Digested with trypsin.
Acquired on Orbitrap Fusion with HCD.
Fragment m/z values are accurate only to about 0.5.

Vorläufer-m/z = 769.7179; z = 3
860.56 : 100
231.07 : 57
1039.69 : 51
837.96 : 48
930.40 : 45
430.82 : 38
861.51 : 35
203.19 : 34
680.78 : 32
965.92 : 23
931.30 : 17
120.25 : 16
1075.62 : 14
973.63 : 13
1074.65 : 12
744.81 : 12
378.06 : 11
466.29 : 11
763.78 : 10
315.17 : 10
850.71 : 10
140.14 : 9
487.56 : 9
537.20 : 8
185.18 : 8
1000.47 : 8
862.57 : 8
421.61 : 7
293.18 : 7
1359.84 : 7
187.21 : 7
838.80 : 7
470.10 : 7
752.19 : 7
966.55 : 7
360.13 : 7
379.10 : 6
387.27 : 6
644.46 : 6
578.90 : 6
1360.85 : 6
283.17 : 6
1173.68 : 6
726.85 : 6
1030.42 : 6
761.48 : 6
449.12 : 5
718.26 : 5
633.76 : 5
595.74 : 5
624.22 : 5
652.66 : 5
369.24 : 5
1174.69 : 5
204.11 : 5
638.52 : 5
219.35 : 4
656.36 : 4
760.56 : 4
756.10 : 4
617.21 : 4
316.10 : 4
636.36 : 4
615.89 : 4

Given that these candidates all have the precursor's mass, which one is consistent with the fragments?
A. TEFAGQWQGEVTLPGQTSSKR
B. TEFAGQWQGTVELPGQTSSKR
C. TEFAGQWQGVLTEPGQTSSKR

A, peptide TEFAGQWQGEVTLPGQTSSKR. For the b and y ions, the match counts are 15 for A, 13 for B and 11 for C.

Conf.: 99%
Marked peaks: immonium F = 120.25, a2 = 203.19, b2 = 231.07, b3-18 = 360.13, b3 = 378.06, y8^2 = 430.82, b4 = 449.12, y9^2 = 487.56, y13^2 = 680.78, y14^2 = 744.81, y8 = 860.56, y8 13C = 861.51, y17^2 or b8-18 = 930.40, y18^2 = 965.92, y9 = 973.63, y10 = 1074.65, y11 = 1173.68, y11 13C = 1174.69, y13 = 1359.84, y13 13C = 1360.85